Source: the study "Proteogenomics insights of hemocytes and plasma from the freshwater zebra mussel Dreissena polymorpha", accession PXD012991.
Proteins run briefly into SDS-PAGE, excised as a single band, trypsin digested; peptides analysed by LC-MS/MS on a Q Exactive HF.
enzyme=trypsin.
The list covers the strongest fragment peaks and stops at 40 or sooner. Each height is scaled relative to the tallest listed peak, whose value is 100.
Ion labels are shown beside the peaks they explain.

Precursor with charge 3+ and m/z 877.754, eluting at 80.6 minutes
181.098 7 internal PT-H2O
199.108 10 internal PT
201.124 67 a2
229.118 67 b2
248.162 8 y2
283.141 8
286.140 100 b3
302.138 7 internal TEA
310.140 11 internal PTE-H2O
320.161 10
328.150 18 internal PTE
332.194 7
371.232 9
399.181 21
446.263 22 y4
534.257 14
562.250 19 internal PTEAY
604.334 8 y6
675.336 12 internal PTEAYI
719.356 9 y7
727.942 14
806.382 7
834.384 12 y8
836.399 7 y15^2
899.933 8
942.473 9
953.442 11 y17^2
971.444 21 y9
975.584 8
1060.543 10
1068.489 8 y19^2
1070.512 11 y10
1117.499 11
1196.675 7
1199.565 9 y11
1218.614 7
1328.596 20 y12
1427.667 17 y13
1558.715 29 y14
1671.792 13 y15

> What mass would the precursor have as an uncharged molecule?
Using (m/z − 1.00728) × 3, the mass is 2630.240 Da.

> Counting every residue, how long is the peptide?
It contains 24 residues.

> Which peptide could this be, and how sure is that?
#1 DLGLPTEAYIMVEEVHDDGTPTTK, 99%

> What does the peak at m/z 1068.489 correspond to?
m/z 1068.489 represents y19^2, namely the last 19 residues (TEAYIMVEEVHDDGTPTTK), charge 2+.